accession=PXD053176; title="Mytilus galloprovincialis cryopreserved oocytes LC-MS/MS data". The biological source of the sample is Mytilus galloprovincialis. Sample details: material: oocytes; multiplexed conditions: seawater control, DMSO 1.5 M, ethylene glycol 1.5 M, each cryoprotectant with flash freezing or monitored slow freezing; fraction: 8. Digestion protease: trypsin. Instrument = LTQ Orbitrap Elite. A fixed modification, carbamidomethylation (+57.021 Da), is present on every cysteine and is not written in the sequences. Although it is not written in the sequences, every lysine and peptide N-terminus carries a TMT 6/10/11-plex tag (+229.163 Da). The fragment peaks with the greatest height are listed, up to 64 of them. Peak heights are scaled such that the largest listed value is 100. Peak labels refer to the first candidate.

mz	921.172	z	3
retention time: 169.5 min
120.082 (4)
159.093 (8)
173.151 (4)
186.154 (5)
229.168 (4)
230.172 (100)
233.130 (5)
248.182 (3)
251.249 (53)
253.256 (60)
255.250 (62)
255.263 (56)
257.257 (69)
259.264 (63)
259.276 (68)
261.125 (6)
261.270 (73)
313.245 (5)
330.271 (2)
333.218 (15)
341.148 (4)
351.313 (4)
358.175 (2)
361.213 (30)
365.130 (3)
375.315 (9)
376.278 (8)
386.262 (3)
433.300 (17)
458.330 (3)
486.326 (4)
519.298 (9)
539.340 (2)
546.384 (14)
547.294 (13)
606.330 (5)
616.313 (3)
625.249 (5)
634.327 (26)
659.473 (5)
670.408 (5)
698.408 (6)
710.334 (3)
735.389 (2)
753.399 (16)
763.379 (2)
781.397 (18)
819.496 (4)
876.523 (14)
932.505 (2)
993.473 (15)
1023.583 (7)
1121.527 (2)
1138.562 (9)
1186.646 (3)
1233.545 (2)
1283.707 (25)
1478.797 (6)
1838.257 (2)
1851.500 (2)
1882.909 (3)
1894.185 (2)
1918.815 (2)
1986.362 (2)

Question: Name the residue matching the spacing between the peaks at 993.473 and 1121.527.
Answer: Measured gap 128.054 versus residue mass 128.059: a match to glutamine (Q).

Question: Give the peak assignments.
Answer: 120.08 (Imm-F) | 159.09 (Imm-W) | 230.17 (cleaved tag) | 333.22 (a1) | 341.15 (int. PDQ) | 361.21 (b1) | 365.13 (int. FGC) | 376.28 (y1) | 433.30 (y2) | 519.30 (a2) | 546.38 (y3) | 547.29 (b2) | 606.33 (a3) | 616.31 (b3-H2O) | 625.25 (int. PYFGC) | 634.33 (b3) | 659.47 (y4) | 698.41 (int. PDQK) | 753.40 (a4) | 763.38 (b4-H2O) | 781.40 (b4) | 819.50 (y5) | 876.52 (y6) | 993.47 (b6) | 1023.58 (y7) | 1121.53 (b7) | 1186.65 (y8) | 1283.71 (y9) | 1478.80 (b8)

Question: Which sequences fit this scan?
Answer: MWSFPDQKPYFGCILGK 99%

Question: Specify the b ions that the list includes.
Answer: b1, b2, b3, b4, b6, b7 and b8.